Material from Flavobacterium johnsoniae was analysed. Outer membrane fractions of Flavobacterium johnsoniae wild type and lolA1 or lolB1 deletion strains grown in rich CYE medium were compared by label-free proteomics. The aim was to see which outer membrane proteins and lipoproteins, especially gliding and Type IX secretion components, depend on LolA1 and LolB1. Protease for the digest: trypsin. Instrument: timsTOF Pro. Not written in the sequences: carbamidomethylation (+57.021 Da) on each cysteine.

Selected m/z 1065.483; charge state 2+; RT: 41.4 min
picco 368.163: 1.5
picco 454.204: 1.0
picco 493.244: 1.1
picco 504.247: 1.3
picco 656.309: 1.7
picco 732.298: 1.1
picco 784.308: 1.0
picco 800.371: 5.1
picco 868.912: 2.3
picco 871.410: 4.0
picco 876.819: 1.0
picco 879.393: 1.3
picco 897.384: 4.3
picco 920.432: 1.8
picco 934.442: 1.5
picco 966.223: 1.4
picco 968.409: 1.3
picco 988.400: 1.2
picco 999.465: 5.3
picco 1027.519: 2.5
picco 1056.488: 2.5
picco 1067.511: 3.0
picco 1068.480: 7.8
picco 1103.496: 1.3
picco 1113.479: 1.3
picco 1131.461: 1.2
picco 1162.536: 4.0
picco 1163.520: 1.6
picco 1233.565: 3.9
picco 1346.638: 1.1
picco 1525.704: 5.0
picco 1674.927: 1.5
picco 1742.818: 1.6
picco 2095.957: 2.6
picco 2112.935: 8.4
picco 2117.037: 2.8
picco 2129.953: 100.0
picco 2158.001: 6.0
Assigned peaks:
- y4+, 493.24
- y5+, 656.31
- b7+, 784.31
- y7+, 800.37
- y16++, 868.91
- y8+, 871.41
- b8-H2O+, 879.39
- b8+, 897.38
- y9+, 999.47
- prec-H2O++, 1056.49
- b10-H2O+, 1113.48
- y10+, 1162.54
- y11+, 1233.57
- y12+, 1346.64
- prec+, 2129.95
Potential peptides: {"YETFGGEIAYQAGSYGFNR": "confident"}
Calculated mass: 2128.9490 Da; Intensity explained: 70%; Bonds covered: 9 of 18; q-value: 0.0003; Species: Flavobacterium johnsoniae; Residues the ladder does not order: Y1-T3, F4-E7, G13-S14, G16-R19